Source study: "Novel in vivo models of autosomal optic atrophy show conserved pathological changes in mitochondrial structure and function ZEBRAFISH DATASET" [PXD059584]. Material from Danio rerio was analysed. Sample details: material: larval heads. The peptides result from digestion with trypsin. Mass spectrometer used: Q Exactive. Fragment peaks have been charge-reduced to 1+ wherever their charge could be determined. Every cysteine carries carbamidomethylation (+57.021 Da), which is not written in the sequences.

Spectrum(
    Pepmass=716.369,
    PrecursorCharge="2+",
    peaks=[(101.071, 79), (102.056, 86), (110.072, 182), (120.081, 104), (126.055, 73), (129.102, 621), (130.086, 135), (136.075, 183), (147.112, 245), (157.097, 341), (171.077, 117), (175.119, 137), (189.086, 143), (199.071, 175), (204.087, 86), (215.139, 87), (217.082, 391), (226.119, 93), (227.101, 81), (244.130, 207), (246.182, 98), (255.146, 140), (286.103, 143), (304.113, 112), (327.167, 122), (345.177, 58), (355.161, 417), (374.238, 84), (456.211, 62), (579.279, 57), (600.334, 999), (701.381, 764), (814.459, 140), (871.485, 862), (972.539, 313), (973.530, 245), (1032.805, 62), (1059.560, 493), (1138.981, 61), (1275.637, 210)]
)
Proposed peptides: {"GVSESTGLTPEQVK": 0.99}
Molecular formula: C60H102N16O24
Intensity explained: 83%
Cleavages seen: 11 of 13
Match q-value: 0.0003
Organism: Danio rerio
Cleavage: one end was not made by the enzyme
Order not fixed by the main ion series: G1-V2, P10-E11
Fragment assignments: imm. Q at 101.071, imm. E at 102.056, a2 at 129.102, y1-NH3 at 130.086, y1 at 147.112, b2 at 157.097, int(ST-H2O) at 171.077, int(ST) at 189.086, int(SE-H2O) at 199.071, int(LT) at 215.139, int(SE) at 217.082, b3-H2O at 226.119, int(PE) at 227.101, b3 at 244.130, y2 at 246.182, int(SES-H2O) at 286.103, int(SES) at 304.113, b4-H2O at 355.161, y3 at 374.238, y5 at 600.334, y6 at 701.381, y7 at 814.459, y8 at 871.485, y9 at 972.539, y10 at 1059.560, y12 at 1275.637